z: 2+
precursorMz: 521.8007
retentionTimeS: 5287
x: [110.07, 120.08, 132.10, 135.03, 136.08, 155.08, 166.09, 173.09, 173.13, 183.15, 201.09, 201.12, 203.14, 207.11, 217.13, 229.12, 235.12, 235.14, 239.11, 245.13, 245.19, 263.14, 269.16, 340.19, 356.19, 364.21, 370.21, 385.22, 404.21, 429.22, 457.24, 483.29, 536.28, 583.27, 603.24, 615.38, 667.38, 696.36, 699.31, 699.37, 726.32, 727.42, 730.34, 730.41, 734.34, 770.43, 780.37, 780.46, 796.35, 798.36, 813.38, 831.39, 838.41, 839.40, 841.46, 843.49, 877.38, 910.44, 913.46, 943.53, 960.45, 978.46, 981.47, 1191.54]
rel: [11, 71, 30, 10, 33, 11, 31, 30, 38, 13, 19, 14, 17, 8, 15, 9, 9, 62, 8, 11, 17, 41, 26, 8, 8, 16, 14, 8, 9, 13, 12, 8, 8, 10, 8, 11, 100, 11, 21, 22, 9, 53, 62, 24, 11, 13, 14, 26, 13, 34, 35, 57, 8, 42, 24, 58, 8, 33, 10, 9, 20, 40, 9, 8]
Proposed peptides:
1) VYLPLTSHI [99%]
Modified residues: none
Chemical formula: C50H79N11O13
Theoretical neutral mass: 1041.5859 Da
Backbone bonds with an ion: 7 of 8
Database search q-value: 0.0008
Source protein: Sorting nexin-8 (SNX8, Q9Y5X2)
Species: Homo sapiens
Order not fixed by the main ion series: P4-L5
Ion assignments: 132.10 (y1), 269.16 (y2), 356.19 (y3), 457.24 (y4), 667.38 (y6), 780.46 (y7), 943.53 (y8), 263.14 (b2), 245.13 (b2-H2O), 235.14 (a2), 536.28 (int(PLTSH)), 110.07 (Imm-H), 136.08 (Imm-Y)

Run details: Species: Homo sapiens. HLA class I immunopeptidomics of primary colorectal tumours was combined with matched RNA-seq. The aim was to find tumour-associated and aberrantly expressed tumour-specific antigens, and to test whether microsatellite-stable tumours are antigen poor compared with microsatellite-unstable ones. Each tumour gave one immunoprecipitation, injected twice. Recorded for this sample: material: primary tumor tissue (large intestine); clinical group: colorectal adenocarcinoma; extract: HLA class I peptides (W6/32 immunoprecipitation). A protease was not used on the sample before the peptides were measured. MS used: Orbitrap Ascend.